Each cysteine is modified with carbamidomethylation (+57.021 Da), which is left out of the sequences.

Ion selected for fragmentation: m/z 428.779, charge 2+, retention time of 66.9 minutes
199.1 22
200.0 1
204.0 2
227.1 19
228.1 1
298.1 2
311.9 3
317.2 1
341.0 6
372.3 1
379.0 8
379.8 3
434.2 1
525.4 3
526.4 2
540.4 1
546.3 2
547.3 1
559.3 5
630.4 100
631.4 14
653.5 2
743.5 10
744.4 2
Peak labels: y6 = 630.4 | a2 = 199.1 | b2 = 227.1 | y6 13C = 631.4 | y7 = 743.5 | y5 = 559.3 | b3 = 298.1 | y7 13C = 744.4 | y3 = 317.2
Likeliest peptide: ILAEILGK (confident, 99%)
Modifications: none
Molecular formula: C40H73N9O11
Calculated monoisotopic mass: 855.5430 Da
Backbone bonds with an ion: 4 of 7
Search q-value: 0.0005
Source protein: ribose-phosphate diphosphokinase (prsA, Q5ZZN2)
Order taken from the database: E4-I5, L6-K8

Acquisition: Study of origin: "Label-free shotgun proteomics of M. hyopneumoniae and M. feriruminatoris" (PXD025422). Organisms in this study: Mesomycoplasma hyopneumoniae 232 and Mycoplasma feriruminatoris. Sample details: strain: 232; material: cells; medium: Hayflick medium without glucose with 0.5% sodium pyruvate; time: 48 h growth. Digestion was done with trypsin. The instrument in this experiment was LTQ Orbitrap Velos; ions were fragmented by CID. The fragment scans are low resolution (about ±0.5 m/z).